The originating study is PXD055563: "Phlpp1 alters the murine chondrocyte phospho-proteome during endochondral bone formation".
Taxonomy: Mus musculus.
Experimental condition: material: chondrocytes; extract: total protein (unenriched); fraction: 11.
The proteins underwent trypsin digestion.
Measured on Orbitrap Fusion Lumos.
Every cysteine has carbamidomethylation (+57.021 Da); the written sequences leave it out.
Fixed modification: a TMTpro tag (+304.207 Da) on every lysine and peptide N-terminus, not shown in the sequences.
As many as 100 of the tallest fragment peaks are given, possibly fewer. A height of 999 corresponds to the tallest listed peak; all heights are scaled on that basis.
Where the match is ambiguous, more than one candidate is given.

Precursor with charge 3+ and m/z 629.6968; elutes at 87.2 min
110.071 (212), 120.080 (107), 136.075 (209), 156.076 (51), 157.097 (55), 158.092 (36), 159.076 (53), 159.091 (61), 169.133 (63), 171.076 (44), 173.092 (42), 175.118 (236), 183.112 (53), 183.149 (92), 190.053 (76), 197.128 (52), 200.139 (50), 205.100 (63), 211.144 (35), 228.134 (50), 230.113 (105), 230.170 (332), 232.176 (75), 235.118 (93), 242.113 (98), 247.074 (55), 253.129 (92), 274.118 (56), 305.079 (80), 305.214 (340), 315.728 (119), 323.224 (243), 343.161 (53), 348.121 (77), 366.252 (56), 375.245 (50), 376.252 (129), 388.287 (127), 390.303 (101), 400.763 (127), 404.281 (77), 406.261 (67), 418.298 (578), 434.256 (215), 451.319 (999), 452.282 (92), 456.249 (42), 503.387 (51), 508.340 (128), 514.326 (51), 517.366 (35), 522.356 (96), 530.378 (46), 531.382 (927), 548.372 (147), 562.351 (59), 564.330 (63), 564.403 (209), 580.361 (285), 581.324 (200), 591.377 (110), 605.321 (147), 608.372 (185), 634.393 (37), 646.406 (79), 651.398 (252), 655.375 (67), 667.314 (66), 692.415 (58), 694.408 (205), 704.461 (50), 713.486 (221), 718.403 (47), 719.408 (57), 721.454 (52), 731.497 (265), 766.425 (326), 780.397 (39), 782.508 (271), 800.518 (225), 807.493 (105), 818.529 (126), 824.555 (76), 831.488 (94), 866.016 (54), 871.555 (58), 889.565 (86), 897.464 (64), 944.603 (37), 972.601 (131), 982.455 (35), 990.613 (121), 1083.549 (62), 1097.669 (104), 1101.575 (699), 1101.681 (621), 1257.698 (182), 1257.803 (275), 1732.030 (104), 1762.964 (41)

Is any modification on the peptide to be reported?
No, nothing to report.

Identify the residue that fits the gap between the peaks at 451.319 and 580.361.
Observed 129.042, residue mass 129.043, matched to glutamate (E).

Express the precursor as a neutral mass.
1886.069 Da; that is (m/z − 1.00728) times 3.

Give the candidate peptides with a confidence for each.
LIVTSATMDAEK (99%)

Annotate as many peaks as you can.
451.319 (y1) | 531.382 (b2) | 418.298 (b1) | 305.214 (tag ion) | 766.425 (y4) | 580.361 (y2) | 731.497 (b4) | 651.398 (y3) | 800.518 (b5-H2O) | 713.486 (b4-H2O) | 972.601 (b7-H2O) | 818.529 (b5) | 990.613 (b7) | 390.303 (a1) | 889.565 (b6) | 348.121 (internal TMD) | 897.464 (y5) | 562.351 (y2-H2O) | 871.555 (b6-H2O) | 503.387 (a2)

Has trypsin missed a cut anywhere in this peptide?
No missed sites.

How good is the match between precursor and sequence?
The m/z should be 629.6966 in theory, so the error is +0.3 ppm.

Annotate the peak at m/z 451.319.
m/z 451.319 is assigned as y1, that is, the last residue (K), charge 1+.